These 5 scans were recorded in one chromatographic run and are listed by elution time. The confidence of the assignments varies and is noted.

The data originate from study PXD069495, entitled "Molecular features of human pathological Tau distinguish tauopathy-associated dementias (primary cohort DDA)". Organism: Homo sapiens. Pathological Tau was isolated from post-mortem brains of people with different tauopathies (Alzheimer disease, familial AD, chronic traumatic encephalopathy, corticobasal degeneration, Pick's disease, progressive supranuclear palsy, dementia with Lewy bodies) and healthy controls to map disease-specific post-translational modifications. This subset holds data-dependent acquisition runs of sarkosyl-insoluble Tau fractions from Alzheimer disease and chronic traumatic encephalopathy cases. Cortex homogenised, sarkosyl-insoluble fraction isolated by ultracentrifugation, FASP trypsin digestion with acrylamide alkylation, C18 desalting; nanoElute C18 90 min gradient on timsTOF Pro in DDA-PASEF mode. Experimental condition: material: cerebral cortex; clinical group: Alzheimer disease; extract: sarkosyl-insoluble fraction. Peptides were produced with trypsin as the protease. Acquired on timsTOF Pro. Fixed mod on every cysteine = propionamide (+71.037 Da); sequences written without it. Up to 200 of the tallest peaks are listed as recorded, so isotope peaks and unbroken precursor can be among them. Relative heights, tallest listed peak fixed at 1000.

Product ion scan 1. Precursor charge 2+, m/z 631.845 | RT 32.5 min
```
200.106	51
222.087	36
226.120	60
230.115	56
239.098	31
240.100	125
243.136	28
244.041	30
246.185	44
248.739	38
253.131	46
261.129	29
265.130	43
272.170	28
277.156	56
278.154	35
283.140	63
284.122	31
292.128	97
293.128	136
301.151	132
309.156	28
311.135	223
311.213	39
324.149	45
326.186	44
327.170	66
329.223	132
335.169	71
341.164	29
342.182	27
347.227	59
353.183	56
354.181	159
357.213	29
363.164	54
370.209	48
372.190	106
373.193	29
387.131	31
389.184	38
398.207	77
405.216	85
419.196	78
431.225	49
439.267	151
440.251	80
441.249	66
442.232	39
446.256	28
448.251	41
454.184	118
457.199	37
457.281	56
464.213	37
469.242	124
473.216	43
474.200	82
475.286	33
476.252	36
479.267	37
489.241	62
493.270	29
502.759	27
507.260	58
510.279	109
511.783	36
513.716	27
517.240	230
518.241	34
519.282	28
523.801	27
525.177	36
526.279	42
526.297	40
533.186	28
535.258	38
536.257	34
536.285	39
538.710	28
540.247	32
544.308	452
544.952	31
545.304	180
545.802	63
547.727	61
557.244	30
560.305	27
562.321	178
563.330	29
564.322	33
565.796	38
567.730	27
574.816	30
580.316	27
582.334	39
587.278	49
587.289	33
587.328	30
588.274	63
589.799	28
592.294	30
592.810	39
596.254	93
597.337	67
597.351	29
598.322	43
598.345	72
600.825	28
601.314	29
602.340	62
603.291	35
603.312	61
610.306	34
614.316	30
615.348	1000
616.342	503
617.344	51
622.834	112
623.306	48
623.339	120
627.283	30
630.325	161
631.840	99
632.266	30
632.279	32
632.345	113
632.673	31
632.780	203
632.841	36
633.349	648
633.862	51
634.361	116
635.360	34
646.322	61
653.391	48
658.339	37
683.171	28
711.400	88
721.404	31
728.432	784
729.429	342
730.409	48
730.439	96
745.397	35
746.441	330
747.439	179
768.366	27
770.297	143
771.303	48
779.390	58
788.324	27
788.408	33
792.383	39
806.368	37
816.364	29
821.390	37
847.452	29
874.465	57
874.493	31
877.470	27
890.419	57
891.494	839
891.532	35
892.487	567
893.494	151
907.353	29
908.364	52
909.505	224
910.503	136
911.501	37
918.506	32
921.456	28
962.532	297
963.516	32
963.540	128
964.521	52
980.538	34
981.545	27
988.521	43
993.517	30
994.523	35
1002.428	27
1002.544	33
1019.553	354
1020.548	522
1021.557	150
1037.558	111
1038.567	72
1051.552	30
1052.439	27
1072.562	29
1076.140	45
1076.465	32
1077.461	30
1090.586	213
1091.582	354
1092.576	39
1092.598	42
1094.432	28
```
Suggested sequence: ATAGAYIASQT[Dehydrated]VK
Match confidence: 0.85
Runners-up: none found
Mods: dehydration on T11
Protein's organism: Homo sapiens
Precursor neutral mass: 1261.675 Da
Peaks accounted for: 226.120 -> b3-H2O+ | 230.115 -> int(TAG) | 246.185 -> y2+ | 277.156 -> int(YI) | 283.140 -> b4-H2O+ | 292.128 -> int(GAY) | 301.151 -> b4+ | 311.213 -> y3-H2O+ | 329.223 -> y3+ | 354.181 -> b5-H2O+ | 363.164 -> int(AGAY) | 372.190 -> b5+ | 373.193 -> b5+ isotope | 398.207 -> int(SQT[Dehydrated]V) | 405.216 -> int(GAYI) | 439.267 -> y4-H2O+ | 440.251 -> y4-NH3+ | 446.256 -> y8++ | 457.281 -> y4+ | 507.260 -> a6+ | 510.279 -> y10++ | 517.240 -> b6-H2O+ | 518.241 -> b6-H2O+ isotope | 526.297 -> y5-H2O+ | 535.258 -> b6+ | 544.308 -> y5+ | 587.328 -> y12-H2O++ | 597.337 -> y6-H2O+ | 598.322 -> y6-NH3+ | 615.348 -> y6+ | 622.834 -> parent-H2O++ | 623.339 -> parent-NH3++ | 631.840 -> parent++ | 632.345 -> parent++ isotope | 632.841 -> parent++ 2nd isotope | 711.400 -> y7-NH3+ | 728.432 -> y7+ | 729.429 -> y7+ isotope | 730.439 -> y7+ 2nd isotope | 788.408 -> b9-H2O+ | 874.465 -> y8-NH3+ | 891.494 -> y8+ | 962.532 -> y9+ | 963.540 -> y9+ isotope | 1002.544 -> y10-NH3+ | 1019.553 -> y10+ | 1072.562 -> y11-H2O+ | 1090.586 -> y11+

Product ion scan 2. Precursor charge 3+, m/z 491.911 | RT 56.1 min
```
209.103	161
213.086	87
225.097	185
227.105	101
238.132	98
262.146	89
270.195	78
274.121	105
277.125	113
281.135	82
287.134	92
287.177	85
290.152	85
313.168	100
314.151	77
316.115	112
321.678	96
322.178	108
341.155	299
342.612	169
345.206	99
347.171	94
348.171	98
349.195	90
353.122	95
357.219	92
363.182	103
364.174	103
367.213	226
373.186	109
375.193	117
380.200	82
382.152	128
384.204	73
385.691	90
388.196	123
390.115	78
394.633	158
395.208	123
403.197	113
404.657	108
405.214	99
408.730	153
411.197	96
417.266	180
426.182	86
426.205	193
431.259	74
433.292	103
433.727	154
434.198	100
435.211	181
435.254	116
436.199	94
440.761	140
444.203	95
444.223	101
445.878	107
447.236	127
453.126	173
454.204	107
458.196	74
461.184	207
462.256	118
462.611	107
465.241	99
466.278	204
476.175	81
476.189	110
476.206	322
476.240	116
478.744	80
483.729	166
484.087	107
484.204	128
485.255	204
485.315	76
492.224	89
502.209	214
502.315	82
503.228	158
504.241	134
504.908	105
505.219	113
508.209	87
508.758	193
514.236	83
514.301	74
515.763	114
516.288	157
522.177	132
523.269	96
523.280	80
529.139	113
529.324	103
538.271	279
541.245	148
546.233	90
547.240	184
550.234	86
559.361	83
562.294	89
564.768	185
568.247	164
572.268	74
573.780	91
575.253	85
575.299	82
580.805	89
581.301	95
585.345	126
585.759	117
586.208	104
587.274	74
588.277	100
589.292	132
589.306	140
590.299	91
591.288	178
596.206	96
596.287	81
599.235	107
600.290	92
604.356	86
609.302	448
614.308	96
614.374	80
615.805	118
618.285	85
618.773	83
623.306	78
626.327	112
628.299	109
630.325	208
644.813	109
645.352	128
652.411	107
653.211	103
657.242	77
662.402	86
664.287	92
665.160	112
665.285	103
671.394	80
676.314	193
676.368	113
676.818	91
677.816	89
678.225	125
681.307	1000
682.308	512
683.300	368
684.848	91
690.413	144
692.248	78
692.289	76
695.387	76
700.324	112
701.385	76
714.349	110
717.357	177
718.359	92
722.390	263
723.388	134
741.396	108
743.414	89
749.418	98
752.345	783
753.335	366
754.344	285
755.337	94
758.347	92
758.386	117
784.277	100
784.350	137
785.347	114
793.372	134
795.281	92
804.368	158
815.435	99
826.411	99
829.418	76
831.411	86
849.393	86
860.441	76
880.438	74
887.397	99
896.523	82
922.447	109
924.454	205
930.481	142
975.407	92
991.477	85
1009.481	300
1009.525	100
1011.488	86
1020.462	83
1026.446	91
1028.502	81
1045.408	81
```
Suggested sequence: DIVHSGLAYT[Dehydrated]MER
Match confidence: 0.80
Runners-up: DIVHSGLAYTME[Dehydrated]R - 0.10
Protein's organism: Homo sapiens
Precursor neutral mass: 1472.711 Da
Peaks accounted for for the first candidate: 209.103 -> y3-H2O++ | 287.134 -> y2-NH3+ | 341.155 -> y5++ | 395.208 -> int(HSGL) | 405.214 -> int(GLAY) | 435.211 -> y3+ | 447.236 -> b4-H2O+ | 465.241 -> b4+ | 478.744 -> b9++ | 564.768 -> y10-H2O++ | 573.780 -> y10++ | 591.288 -> b6-H2O+ | 609.302 -> b6+ | 614.308 -> y11-H2O++ | 623.306 -> y11++ | 664.287 -> y5-NH3+ | 681.307 -> y5+ | 682.308 -> y5+ isotope | 722.390 -> b7+ | 723.388 -> b7+ isotope | 752.345 -> y6+ | 922.447 -> y8+ | 991.477 -> y9-H2O+ | 1009.481 -> y9+

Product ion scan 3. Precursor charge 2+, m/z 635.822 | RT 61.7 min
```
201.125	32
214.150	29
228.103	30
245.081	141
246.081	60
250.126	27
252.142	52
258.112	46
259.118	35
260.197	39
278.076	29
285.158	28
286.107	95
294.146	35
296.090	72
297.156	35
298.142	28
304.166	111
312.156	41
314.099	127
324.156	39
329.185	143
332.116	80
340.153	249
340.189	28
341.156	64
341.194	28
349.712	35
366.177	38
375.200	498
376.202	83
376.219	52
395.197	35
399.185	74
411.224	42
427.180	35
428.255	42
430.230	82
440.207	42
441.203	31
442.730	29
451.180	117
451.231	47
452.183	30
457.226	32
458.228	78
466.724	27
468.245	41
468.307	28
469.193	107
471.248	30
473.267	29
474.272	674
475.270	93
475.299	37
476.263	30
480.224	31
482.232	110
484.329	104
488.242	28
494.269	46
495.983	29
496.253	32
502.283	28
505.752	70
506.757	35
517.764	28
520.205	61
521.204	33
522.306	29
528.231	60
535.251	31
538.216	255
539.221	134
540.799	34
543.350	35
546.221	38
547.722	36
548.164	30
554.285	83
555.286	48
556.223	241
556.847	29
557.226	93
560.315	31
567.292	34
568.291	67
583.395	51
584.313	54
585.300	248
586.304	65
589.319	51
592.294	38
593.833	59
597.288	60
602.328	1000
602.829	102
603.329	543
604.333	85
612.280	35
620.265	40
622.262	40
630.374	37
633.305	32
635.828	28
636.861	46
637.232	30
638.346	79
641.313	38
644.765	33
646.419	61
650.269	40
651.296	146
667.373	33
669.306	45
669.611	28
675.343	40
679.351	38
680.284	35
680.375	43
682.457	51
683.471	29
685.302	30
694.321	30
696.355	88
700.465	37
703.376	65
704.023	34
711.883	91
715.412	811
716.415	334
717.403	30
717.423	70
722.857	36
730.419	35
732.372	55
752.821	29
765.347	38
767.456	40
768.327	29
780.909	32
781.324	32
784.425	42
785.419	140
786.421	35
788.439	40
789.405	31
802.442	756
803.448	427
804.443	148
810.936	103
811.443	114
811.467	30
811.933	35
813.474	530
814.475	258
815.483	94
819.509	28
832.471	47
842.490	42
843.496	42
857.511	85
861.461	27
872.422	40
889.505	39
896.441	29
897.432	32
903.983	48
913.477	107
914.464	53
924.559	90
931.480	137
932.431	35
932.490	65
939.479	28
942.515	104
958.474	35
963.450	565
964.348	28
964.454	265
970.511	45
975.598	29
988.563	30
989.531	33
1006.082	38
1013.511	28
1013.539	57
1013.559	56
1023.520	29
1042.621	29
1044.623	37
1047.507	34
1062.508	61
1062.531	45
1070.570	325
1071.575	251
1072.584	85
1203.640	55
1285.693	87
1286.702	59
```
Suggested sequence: [Glu->pyro-Glu]-ELDESLQVAER
Match confidence: 0.75
Runners-up: none found
Precursor neutral mass: 1269.629 Da
Peaks accounted for: 201.125 -> int(SL) | 304.166 -> y2+ | 312.156 -> a3+ | 329.185 -> int(SLQ) | 340.153 -> b3+ | 341.156 -> b3+ isotope | 375.200 -> y3+ | 376.202 -> y3+ isotope | 428.255 -> int(SLQV) | 451.180 -> b4-H2O+ | 452.183 -> b4-H2O+ isotope | 458.228 -> int(ESLQ) | 469.193 -> b4+ | 474.272 -> y4+ | 528.231 -> a5+ | 538.216 -> b5-H2O+ | 539.221 -> b5-H2O+ isotope | 556.223 -> b5+ | 557.226 -> b5+ isotope | 584.313 -> y5-H2O+ | 585.300 -> y5-NH3+ | 586.304 -> y5-NH3+ isotope | 602.328 -> y5+ | 603.329 -> y5+ isotope | 604.333 -> y5+ 2nd isotope | 641.313 -> a6+ | 651.296 -> b6-H2O+ | 669.306 -> b6+ | 715.412 -> y6+ | 716.415 -> y6+ isotope | 717.423 -> y6+ 2nd isotope | 784.425 -> y7-H2O+ | 785.419 -> y7-NH3+ | 786.421 -> y7-NH3+ isotope | 802.442 -> y7+ | 803.448 -> y7+ isotope | 896.441 -> b8+ | 913.477 -> y8-H2O+ | 914.464 -> y8-NH3+ | 931.480 -> y8+ | 932.490 -> y8+ isotope

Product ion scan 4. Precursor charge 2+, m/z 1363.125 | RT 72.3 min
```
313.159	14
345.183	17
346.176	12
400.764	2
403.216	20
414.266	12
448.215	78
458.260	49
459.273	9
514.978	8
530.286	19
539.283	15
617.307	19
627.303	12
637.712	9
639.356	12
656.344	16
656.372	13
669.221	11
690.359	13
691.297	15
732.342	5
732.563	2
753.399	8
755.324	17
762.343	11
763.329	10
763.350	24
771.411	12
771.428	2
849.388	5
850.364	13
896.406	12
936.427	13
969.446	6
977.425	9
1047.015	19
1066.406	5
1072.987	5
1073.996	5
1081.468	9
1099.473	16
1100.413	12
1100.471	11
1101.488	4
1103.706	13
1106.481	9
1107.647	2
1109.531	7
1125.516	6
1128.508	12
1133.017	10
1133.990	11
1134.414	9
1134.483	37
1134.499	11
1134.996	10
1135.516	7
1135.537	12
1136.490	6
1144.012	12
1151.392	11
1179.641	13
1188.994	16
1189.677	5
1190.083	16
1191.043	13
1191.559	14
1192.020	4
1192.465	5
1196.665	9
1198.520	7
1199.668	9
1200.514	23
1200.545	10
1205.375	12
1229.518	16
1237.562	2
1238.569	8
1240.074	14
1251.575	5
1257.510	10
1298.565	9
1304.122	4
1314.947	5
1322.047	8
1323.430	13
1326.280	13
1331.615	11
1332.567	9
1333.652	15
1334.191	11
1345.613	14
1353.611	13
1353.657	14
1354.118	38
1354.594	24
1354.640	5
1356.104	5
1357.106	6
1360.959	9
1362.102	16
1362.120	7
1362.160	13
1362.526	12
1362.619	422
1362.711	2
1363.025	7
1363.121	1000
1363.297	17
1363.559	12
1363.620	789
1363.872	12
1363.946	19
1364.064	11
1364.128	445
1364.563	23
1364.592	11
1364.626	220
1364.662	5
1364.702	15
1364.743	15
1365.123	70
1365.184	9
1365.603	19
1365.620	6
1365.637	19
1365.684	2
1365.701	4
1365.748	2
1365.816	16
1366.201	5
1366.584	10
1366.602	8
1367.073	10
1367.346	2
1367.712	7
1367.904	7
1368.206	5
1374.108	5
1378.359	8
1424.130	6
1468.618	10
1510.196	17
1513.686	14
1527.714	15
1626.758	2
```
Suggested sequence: STGVLPTNPEESWQ[Deamidated]VYSSAQDSEGR
Match confidence: 0.25
Runners-up: STGVLPTN[Deamidated]PEESWQVYSSAQDSEGR - 0.10
Precursor neutral mass: 2724.235 Da
Peaks accounted for for the first candidate: 345.183 -> b4+ | 448.215 -> y4+ | 458.260 -> b5+ | 656.372 -> b7+ | 691.297 -> y6+ | 762.343 -> y7+ | 849.388 -> y8+ | 936.427 -> y9+ | 1081.468 -> y10-H2O+ | 1099.473 -> y10+ | 1100.471 -> y10+ isotope | 1134.483 -> y20++ | 1191.043 -> y21++ | 1198.520 -> y11+ | 1354.118 -> parent-H2O++ | 1354.594 -> parent-NH3++ | 1363.121 -> parent++ | 1363.620 -> parent++ isotope | 1513.686 -> y13+ | 1527.714 -> b14+ | 1626.758 -> b15+

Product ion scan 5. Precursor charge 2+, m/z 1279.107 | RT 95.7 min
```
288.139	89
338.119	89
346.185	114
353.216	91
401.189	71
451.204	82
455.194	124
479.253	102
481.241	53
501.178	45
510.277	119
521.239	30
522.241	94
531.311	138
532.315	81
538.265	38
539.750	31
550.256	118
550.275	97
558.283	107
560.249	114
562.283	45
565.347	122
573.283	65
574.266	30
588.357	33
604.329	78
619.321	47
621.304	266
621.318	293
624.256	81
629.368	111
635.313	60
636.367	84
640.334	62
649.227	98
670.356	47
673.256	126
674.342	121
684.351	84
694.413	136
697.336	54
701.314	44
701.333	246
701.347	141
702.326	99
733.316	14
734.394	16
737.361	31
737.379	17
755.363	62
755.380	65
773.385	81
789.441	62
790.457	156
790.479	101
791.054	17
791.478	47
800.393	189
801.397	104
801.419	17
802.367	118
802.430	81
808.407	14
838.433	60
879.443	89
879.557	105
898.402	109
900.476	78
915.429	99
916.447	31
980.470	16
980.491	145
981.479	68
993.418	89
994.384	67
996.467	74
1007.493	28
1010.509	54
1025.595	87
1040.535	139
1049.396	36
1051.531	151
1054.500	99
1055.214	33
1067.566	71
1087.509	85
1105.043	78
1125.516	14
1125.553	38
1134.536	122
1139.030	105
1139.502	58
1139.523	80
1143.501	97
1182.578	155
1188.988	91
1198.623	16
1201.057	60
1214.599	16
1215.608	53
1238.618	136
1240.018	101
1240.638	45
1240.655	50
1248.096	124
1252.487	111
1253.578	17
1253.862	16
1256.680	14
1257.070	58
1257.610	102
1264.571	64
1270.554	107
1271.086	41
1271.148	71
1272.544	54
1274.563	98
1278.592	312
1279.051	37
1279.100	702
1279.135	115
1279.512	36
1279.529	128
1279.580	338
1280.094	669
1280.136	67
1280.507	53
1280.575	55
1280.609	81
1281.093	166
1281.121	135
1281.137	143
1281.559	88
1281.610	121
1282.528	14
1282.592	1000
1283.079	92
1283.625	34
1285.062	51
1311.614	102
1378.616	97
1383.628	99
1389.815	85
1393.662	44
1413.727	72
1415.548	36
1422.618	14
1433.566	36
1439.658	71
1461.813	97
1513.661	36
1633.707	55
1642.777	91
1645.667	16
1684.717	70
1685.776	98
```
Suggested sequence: YQYFVVDPMAEYNM[Oxidation]PQ[Deamidated]YILR
Match confidence: 0.30
Runners-up: YQYFVVDPMAEYNM[Oxidation]PQYILR[Deamidated] - 0.15
Precursor neutral mass: 2556.199 Da
Peaks accounted for for the first candidate: 455.194 -> b3+ | 701.333 -> b5+ | 790.457 -> y6+ | 800.393 -> b6+ | 801.397 -> b6+ isotope | 898.402 -> b7-NH3+ | 915.429 -> b7+ | 1051.531 -> y8+ | 1125.516 -> b9-H2O+ | 1143.501 -> b9+ | 1214.599 -> y9+ | 1279.100 -> parent++ | 1642.777 -> y13+